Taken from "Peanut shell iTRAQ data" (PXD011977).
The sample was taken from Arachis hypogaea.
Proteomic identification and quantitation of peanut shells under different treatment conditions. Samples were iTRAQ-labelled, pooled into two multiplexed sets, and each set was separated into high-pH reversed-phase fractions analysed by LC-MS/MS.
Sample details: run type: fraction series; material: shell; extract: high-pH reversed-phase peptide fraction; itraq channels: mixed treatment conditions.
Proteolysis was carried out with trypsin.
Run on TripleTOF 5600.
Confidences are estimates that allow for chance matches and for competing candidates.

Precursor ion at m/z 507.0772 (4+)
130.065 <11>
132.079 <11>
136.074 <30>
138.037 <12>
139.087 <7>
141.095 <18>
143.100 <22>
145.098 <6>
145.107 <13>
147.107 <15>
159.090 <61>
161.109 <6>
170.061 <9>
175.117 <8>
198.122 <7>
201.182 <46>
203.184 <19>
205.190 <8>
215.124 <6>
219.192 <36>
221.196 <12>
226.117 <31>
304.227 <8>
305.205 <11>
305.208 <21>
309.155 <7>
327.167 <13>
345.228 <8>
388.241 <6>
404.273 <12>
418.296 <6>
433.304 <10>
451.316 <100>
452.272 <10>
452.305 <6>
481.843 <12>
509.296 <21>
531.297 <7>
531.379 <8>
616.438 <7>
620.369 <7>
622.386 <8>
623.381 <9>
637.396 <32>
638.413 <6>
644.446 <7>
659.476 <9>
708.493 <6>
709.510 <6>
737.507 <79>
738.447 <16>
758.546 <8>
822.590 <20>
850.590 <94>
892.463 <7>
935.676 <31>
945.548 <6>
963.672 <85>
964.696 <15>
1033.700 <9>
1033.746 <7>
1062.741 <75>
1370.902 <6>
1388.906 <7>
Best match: [+304.2054]-K[+304.2054]LIVPQTWK[+304.2054], secure, 99%
Modified residues: an iTRAQ 8-plex tag on the N-terminus, an iTRAQ 8-plex tag on K1 and an iTRAQ 8-plex tag on K9
Chemical formula: C75[13C]21H161N22[15N]3O21
Bond coverage: 7 of 8
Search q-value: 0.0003
Peak identities:
ion	m/z
imm(W)	159.090
int. PQ-CO	198.122
int. PQ	226.117
int. PQT-H2O	309.155
int. PQT	327.167
y1-H2O	433.304
y1	451.316
y2-NH3	620.369
y2	637.396
a1	709.510
b1	737.507
y3	738.447
a2	822.590
b2	850.590
a3	935.676
y5-H2O	945.548
b3	963.672
b4	1062.741
b7-H2O	1370.902
b7	1388.906